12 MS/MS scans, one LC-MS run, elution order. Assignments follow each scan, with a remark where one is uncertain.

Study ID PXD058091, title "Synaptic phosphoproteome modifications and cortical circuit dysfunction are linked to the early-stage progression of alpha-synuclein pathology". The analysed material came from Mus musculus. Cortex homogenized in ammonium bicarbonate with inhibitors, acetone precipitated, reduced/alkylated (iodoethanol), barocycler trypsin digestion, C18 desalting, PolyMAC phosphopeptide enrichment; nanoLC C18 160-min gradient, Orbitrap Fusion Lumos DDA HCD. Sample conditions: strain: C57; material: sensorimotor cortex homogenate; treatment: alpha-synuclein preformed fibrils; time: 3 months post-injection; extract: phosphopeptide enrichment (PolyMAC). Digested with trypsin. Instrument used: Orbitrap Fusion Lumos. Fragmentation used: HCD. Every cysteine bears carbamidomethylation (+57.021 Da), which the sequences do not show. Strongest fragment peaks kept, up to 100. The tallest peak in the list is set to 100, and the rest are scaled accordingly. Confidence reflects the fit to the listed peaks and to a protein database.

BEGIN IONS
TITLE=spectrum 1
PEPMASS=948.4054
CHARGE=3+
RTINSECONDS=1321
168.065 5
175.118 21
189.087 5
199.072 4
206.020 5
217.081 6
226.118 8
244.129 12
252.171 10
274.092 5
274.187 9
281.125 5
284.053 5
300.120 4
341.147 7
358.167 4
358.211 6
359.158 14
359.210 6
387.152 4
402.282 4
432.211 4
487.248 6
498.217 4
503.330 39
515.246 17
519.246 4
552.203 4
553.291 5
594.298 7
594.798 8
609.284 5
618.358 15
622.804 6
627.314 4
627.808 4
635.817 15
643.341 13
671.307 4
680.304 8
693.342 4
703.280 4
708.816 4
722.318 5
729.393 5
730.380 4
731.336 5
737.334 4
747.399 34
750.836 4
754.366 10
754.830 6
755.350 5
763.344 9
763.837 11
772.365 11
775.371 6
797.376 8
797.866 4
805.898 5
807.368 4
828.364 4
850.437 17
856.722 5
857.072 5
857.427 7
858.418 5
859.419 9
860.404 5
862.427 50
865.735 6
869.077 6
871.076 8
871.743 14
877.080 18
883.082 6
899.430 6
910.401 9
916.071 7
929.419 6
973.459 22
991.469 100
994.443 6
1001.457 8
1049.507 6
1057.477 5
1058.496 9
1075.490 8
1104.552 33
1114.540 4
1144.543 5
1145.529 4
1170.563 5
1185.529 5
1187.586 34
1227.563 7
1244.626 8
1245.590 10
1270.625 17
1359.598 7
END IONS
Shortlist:
1) DKEDT[Phospho]QVDSEARPM[Oxidation]KDETFGEYR via the M+1 peak: 0.20
2) DKEDTQVDS[Phospho]EARPM[Oxidation]KDETFGEYR via the M+1 peak: 0.10
These differ only in where the modification sits.
Measured neutral mass: 2842.194 Da (M+1 peak)
Annotated peaks under the best match: y1 (175.118), b2-H2O (226.118), b2 (244.129), y5 (671.307), y6-H2O (754.366), y6-NH3 (755.350), y6 (772.365), y9 (1144.543), y10-CH4SO (1227.563)

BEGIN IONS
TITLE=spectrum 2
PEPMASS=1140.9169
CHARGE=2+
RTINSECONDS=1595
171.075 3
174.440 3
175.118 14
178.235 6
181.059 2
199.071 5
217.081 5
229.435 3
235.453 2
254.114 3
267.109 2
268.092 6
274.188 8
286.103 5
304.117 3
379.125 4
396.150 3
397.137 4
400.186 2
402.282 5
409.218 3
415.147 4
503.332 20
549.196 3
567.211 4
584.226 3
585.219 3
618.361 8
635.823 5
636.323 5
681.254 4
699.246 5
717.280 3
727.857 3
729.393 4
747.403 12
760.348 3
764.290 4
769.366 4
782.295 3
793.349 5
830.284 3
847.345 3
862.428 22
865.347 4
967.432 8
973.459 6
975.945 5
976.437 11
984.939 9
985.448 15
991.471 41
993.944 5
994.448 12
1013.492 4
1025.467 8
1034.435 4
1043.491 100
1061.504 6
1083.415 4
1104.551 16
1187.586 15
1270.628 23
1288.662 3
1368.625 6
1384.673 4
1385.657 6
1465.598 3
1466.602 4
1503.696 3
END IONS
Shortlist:
1) ESSES[Phospho]TNT[Phospho]T[Phospho]IEDEDTKVR: 0.35
2) ESSEST[Phospho]NT[Phospho]T[Phospho]IEDEDTKVR: 0.10
3) ESS[Phospho]ESTNT[Phospho]T[Phospho]IEDEDTKVR: 0.10
4) ESS[Phospho]ES[Phospho]TNTT[Phospho]IEDEDTKVR: 0.10
These differ only in where the modification sits.
Measured neutral mass: 2279.819 Da
Annotated peaks under the best match: y1 (175.118), b2-H2O (199.071), b2 (217.081), y2 (274.188), b3-H2O (286.103), b3 (304.117), y3 (402.282), b4-H2O (415.147), y4 (503.332), y5 (618.361), b7-H3PO4 (717.280), y6-H2O (729.393), y6 (747.403), y12-NH3(2+) (782.295), y7 (862.428), y8-H2O (973.459), y8 (991.471), y9 (1104.551), y10-H3PO4 (1187.586), y11-H3PO4 (1368.625), y11 (1466.602)

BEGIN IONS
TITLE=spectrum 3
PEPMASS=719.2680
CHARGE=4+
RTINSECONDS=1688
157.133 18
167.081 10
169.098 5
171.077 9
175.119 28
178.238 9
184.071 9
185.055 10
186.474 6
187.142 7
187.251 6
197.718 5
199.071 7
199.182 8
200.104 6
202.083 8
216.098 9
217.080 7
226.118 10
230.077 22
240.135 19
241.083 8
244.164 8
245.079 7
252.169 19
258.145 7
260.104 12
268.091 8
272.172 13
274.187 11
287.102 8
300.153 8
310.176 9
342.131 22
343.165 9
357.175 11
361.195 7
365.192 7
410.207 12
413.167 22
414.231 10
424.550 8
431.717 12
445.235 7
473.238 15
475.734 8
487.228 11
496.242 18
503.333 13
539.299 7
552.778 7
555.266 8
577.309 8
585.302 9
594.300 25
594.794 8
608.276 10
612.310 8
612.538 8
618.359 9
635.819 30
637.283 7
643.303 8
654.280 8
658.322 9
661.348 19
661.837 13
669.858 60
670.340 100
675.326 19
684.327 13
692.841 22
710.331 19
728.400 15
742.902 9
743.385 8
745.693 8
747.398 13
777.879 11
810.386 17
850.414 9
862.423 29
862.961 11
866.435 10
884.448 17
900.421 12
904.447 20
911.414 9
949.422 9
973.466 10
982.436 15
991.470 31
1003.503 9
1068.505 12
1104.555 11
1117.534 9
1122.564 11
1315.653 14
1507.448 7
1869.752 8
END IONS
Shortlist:
1) NDGVKES[Phospho]S[Phospho]ES[Phospho]TNTT[Phospho]IEDEDTKVR: 0.15
2) NDGVKESS[Phospho]ES[Phospho]T[Phospho]NTT[Phospho]IEDEDTKVR: 0.10
3) NDGVKES[Phospho]SES[Phospho]T[Phospho]NTT[Phospho]IEDEDTKVR: 0.10
4) NDGVKES[Phospho]S[Phospho]EST[Phospho]NTT[Phospho]IEDEDTKVR: 0.10
These differ only in where the modification sits.
Measured neutral mass: 2873.043 Da
Annotated peaks under the best match: y1 (175.119), a2 (202.083), b2 (230.077), y4(2+) (252.169), y2 (274.187), b3 (287.102), y6-H2O(2+) (365.192), y7(2+) (431.717), y8-H2O(2+) (487.228), y8(2+) (496.242), y4 (503.333), y9(2+) (552.778), y10-H3PO4(2+) (594.300), y5 (618.359), b6 (643.303), y6 (747.398), y7 (862.423), y8-H2O (973.466), y8 (991.470), y9 (1104.555)

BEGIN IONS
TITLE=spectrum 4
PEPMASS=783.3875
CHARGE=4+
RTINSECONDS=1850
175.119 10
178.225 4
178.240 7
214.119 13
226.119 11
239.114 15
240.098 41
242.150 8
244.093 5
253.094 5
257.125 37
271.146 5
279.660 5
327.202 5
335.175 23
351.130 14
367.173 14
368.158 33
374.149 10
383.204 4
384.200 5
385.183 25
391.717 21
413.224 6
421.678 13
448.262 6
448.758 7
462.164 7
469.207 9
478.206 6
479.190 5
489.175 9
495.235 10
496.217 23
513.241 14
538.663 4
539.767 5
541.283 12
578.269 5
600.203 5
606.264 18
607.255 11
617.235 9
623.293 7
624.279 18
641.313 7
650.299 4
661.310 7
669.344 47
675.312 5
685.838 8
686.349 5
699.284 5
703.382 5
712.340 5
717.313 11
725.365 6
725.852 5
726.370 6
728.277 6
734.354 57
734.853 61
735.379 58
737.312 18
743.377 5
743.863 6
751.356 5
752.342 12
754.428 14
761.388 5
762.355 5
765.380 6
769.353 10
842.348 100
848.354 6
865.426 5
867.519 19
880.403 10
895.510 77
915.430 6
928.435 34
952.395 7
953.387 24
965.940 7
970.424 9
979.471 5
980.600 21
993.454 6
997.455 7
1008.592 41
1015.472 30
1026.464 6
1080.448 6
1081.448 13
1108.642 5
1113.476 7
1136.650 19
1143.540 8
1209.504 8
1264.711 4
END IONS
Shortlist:
1) RQQQQLLIQQQQQQQQQQPQQN[Deamidated]HMS: 0.95
Chemical formula: C127H208N46O45S | Intensity explained: 41% | Measured neutral mass: 3129.521 Da
Annotated peaks: b4(2+) (271.146), b5(2+) (335.175), y3 (374.149), b6-NH3(2+) (383.204), internal QQQ (385.183), b6(2+) (391.717), b3 (413.224), y7(2+) (421.678), b7(2+) (448.262), internal PQQN[Deamidated] (469.207), y4 (489.175), internal QQQQ (513.241), b4 (541.283), y5-NH3 (600.203), internal PQQN[Deamidated]H (606.264), y5 (617.235), b5 (669.344), y23(4+) (712.340), y7 (842.348), a7 (867.519), b7 (895.510), y8-H2O (952.395), y8-NH3 (953.387), a8 (980.600), b8 (1008.592), y9-H2O (1080.448), y9-NH3 (1081.448), b9 (1136.650), y10-NH3 (1209.504), b10 (1264.711)

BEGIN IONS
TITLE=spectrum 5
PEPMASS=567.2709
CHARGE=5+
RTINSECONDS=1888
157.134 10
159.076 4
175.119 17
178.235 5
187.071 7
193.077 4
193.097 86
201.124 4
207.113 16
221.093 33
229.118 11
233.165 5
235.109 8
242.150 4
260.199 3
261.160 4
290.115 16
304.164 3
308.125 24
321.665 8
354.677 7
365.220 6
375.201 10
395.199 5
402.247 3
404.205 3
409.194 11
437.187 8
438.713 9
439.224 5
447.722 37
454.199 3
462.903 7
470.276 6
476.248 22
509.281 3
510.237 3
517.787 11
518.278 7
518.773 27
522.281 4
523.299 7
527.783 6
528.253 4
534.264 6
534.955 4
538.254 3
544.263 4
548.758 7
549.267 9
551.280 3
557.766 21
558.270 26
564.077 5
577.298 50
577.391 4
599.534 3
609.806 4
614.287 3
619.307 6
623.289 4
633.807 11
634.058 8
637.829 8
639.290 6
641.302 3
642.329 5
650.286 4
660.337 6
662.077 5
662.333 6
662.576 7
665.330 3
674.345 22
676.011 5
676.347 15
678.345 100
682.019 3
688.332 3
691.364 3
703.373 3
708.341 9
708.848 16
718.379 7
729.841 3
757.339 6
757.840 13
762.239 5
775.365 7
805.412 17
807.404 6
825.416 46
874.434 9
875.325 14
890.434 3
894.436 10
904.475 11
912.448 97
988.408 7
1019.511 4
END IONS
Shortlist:
1) DLTDYLMKILTERGY[Phospho]N[Deamidated]FTTTAER: 0.30
2) DLT[Phospho]DYLMKILTERGYNFTTTAER via the M+1 peak: 0.20
3) DLTDY[Phospho]LMKILTERGYNFTTTAER via the M+1 peak: 0.20
4) DLTDYLMKILTERGY[Phospho]NFTTTAER via the M+1 peak: 0.15
Measured neutral mass: 2831.318 Da
Annotated peaks under the best match: y1 (175.119), a2 (201.124), b2 (229.118), y2 (304.164), y3 (375.201), y7-H2O(2+) (404.205), y4 (476.248), y22(5+) (544.263), y5 (577.298), y6-H2O (660.337), y6 (678.345), y7-H2O (807.404), y7 (825.416)

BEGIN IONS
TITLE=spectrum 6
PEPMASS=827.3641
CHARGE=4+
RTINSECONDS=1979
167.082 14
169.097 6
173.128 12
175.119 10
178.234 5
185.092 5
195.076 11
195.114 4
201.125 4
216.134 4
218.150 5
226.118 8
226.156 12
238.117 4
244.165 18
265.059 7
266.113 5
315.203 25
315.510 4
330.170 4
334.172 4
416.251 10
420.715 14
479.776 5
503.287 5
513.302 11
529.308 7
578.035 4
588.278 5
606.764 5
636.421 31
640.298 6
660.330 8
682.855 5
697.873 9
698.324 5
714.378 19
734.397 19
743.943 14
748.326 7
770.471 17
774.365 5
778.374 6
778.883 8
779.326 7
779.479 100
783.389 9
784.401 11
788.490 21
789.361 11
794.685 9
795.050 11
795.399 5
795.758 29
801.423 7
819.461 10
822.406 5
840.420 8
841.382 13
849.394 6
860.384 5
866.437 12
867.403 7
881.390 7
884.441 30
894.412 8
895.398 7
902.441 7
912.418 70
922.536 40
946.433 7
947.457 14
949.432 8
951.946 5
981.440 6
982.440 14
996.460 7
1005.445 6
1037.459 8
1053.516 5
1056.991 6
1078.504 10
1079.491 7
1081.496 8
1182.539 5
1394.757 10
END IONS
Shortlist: no confident match
Measured neutral mass: 3305.427 Da

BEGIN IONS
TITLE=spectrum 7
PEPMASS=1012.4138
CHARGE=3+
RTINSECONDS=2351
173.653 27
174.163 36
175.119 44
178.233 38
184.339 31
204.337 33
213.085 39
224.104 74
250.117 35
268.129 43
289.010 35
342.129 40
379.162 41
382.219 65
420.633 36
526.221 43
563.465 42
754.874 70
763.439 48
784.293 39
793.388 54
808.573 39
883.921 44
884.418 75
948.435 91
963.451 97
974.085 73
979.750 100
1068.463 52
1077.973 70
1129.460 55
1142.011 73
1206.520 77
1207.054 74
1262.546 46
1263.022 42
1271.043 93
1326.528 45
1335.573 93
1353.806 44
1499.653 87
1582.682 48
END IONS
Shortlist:
1) S[Phospho]PTEEEEEEEEEGEETISEPRPHTR: 0.85
Chemical formula: C119H184N33O58P | Intensity explained: 49% | Measured neutral mass: 3034.220 Da | Specificity: one end was not made by the enzyme
Annotated peaks: y1 (175.119), b3-H3PO4 (268.129), y6(2+) (382.219), b5-H3PO4 (526.221), y13(2+) (754.874), y6 (763.439), b7-H3PO4 (784.293), y15(2+) (883.921), y15(2+) 13C (884.418), y16(2+) (948.435), p-H3PO4(3+) (979.750), y18-H2O(2+) (1068.463), y19(2+) (1142.011), y20(2+) (1206.520), y21-NH3(2+) (1262.546), b22-H3PO4(2+) (1263.022), y21(2+) (1271.043), y22(2+) (1335.573)

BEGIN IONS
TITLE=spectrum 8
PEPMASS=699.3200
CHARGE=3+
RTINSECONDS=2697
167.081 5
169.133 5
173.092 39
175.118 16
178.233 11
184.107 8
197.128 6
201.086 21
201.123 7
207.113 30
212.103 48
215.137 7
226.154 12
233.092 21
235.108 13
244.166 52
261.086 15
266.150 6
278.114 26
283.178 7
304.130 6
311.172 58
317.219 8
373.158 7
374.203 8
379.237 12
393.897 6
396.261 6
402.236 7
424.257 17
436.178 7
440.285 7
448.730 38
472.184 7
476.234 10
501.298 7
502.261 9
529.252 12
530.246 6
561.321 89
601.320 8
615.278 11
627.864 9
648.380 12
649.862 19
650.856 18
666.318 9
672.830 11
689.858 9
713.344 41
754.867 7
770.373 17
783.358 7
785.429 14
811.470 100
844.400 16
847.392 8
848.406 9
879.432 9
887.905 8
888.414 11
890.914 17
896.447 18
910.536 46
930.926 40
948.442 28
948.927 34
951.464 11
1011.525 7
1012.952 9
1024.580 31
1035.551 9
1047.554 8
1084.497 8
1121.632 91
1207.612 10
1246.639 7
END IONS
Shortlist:
1) AYSSFNPVMSDPNRPPCR via the M+1 peak: 0.65
2) AYSSFN[Deamidated]PVMSDPNRPPCR: 0.20
The 1 Da shift has two readings: isotope or deamidation.
Measured neutral mass: 2094.938 Da (M+1 peak)
Annotated peaks under the best match: y1 (175.118), a2 (207.113), b2 (235.108), b3-H2O (304.130), y7(2+) (448.730), y4 (529.252), y10(2+) (615.278), y12(2+) (713.344), y13(2+) (770.373), b8-H2O (848.406), y7-NH3 (879.432), y7 (896.447), y16(2+) (930.926), b10 (1084.497)

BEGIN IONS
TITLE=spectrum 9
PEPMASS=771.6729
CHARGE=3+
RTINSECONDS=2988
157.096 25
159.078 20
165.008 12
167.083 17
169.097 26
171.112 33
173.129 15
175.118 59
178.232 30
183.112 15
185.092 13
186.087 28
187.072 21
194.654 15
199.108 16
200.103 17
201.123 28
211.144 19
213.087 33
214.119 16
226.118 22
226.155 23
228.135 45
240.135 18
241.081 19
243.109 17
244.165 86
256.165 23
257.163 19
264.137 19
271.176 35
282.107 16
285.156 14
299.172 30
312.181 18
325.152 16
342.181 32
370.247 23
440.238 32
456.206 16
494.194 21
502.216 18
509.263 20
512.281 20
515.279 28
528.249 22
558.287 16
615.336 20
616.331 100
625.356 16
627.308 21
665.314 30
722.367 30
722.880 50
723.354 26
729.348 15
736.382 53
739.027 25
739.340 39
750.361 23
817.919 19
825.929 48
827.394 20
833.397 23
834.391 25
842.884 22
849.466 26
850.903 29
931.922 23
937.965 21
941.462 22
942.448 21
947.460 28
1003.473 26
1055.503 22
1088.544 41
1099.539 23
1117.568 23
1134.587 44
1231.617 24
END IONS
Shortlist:
1) LGGAVEDSSS[Phospho]PPSTLNLS[Phospho]GAHR via the M+1 peak: 0.70
2) LGGAVEDS[Phospho]SSPPSTLNLS[Phospho]GAHR via the M+1 peak: 0.15
3) LGGAVEDSS[Phospho]SPPSTLNLS[Phospho]GAHR via the M+1 peak: 0.15
These differ only in where the modification sits.
Measured neutral mass: 2311.997 Da (M+1 peak)
Annotated peaks under the best match: b2 (171.112), y1 (175.118), internal GGA (186.087), b3 (228.135), a4 (271.176), internal GGAV (285.156), b4 (299.172), y2 (312.181), y4 (440.238), b6-H2O (509.263), y12-H3PO4(2+) (616.331), y12(2+) (665.314), b8 (729.348), y7-H3PO4 (736.382), y8-H3PO4 (849.466), y8 (947.460), y11-H3PO4 (1134.587)

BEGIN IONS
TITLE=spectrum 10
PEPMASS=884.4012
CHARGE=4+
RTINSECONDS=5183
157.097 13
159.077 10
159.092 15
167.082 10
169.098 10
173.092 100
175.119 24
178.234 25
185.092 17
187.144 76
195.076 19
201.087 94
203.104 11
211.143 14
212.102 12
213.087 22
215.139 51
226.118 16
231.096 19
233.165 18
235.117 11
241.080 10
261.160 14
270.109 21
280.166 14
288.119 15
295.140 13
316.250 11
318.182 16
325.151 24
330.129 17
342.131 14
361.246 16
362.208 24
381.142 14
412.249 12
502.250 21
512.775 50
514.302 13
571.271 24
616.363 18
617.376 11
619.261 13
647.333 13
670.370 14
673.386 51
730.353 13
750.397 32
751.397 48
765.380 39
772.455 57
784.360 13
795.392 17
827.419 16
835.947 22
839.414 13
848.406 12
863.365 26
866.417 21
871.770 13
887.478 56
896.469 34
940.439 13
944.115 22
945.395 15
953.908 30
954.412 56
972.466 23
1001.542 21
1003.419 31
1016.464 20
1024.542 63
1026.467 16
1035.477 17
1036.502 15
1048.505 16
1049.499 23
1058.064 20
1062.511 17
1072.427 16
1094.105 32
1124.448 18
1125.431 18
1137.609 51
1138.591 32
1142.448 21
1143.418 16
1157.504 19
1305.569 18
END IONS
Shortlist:
1) AEETGMSSEDDGLPRS[Phospho]PPEMSLLHDVGPGTTIK via the M+1 peak: 0.40
2) AEETGMS[Phospho]SEDDGLPRSPPEMSLLHDVGPGTTIK via the M+1 peak: 0.20
3) AEETGMSS[Phospho]EDDGLPRSPPEMSLLHDVGPGTTIK via the M+1 peak: 0.15
4) AEET[Phospho]GMSSEDDGLPRSPPEMSLLHDVGPGTTIK via the M+1 peak: 0.10
These differ only in where the modification sits.
Measured neutral mass: 3533.576 Da (M+1 peak)
Annotated peaks under the best match: a2 (173.092), b2 (201.087), internal GPG (212.102), internal ETG-H2O (270.109), internal ETG (288.119), b3 (330.129), y3 (361.246), y10(2+) (512.775), y6 (616.363), y7 (673.386), y8 (772.455), y16-NH3(2+) (839.414), y9 (887.478), y17(2+) (896.469), b26(3+) (954.412), y27(3+) (972.466), y10 (1024.542), y19-NH3(2+) (1049.499), y11 (1137.609), b21(2+) (1142.448)

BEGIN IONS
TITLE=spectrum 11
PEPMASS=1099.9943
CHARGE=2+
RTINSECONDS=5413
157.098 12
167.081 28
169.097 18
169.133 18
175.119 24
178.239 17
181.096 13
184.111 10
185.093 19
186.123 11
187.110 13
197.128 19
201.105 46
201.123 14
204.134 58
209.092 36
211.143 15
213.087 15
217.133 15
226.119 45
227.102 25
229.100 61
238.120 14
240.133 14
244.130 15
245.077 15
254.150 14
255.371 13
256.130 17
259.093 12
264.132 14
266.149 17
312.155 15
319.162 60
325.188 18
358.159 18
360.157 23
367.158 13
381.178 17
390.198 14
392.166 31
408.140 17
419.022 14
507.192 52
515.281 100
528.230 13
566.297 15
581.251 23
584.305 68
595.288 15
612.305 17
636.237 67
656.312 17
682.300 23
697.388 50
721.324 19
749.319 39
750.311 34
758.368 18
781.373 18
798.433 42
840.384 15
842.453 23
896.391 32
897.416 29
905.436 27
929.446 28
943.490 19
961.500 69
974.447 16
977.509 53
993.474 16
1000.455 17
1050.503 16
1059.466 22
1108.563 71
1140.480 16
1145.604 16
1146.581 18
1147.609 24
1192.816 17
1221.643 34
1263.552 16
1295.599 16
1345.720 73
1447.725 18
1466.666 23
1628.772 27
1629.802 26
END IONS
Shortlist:
1) DKPMYDEIFYTLS[Phospho]PVDGK via the M+1 peak: 0.80
Measured neutral mass: 2197.974 Da (M+1 peak)
Annotated peaks: y2-H2O (186.123), y2-NH3 (187.110), y2 (204.134), b2-H2O (226.119), b2-NH3 (227.102), b2 (244.130), internal PVD (312.155), y3 (319.162), internal DEI (358.159), internal PMY (392.166), internal YDE (408.140), internal PMYD (507.192), y5 (515.281), y6-H3PO4 (584.305), internal PMYDE (636.237), y7-H3PO4 (697.388), internal PMYDEI (749.319), b6 (750.311), y8-H3PO4 (798.433), y9-H3PO4 (961.500), p-H3PO4(2+) (1050.503), y9 (1059.466), y10-H3PO4 (1108.563), y11-H3PO4 (1221.643), y14-H3PO4 (1628.772)

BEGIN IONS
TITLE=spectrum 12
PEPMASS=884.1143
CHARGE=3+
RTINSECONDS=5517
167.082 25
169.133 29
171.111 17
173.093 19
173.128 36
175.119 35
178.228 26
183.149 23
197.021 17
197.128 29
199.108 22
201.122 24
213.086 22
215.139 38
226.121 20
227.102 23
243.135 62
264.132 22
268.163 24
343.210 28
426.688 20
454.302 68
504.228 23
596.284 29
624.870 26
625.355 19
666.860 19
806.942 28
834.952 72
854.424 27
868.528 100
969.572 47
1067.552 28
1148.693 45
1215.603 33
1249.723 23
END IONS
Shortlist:
1) ELILS[Phospho]SEPSPAVT[Phospho]PVTPTTLIAPR via the M+1 peak: 0.30
2) ELILSSEPS[Phospho]PAVT[Phospho]PVTPTTLIAPR via the M+1 peak: 0.30
3) ELILSS[Phospho]EPSPAVT[Phospho]PVTPTTLIAPR via the M+1 peak: 0.10
These differ only in where the modification sits.
Measured neutral mass: 2649.321 Da (M+1 peak)
Annotated peaks under the best match: y1 (175.119), a2 (215.139), b2 (243.135), y3 (343.210), y12-H3PO4(2+) (624.870), b6-H3PO4 (625.355), y8 (868.528), y9 (969.572)